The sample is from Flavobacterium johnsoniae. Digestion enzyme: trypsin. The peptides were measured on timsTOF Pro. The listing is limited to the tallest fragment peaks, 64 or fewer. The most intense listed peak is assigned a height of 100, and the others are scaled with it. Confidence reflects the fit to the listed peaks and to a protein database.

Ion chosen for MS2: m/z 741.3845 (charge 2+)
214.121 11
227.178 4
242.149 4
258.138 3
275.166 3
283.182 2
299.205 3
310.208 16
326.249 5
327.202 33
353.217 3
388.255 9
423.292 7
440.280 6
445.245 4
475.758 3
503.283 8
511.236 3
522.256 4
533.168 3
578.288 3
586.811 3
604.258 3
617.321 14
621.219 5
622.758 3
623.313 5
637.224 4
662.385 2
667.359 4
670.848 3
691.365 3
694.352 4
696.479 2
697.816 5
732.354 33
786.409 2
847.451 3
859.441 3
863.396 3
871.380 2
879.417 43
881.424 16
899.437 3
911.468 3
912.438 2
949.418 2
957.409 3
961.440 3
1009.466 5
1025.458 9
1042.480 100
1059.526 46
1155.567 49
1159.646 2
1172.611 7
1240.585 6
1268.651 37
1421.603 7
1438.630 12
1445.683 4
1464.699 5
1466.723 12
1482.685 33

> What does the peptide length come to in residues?
It has 12 residues.

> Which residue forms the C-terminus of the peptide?
Lysine, K.

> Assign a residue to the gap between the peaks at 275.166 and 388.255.
The separation is 113.089, consistent with leucine or isoleucine (L/I) at residue mass 113.084.

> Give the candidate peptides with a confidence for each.
NVLIYFDNDLQK
Certainty: 99%
Other contenders: none

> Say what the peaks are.
* 214.121 = b2
* 242.149 = LQ internal
* 275.166 = y2
* 299.205 = a3
* 327.202 = b3
* 388.255 = y3
* 440.280 = b4
* 503.283 = y4
* 578.288 = y9^2
* 617.321 = y5
* 732.354 = y6
* 879.417 = y7
* 1025.458 = y8-NH3
* 1042.480 = y8
* 1155.567 = y9
* 1268.651 = y10

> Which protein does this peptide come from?
MCP methyltransferase, CheR-type (SAMN05444388_104232, A0A1M5MN66), residues 212 to 223.

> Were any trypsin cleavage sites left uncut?
Missed cleavages: none.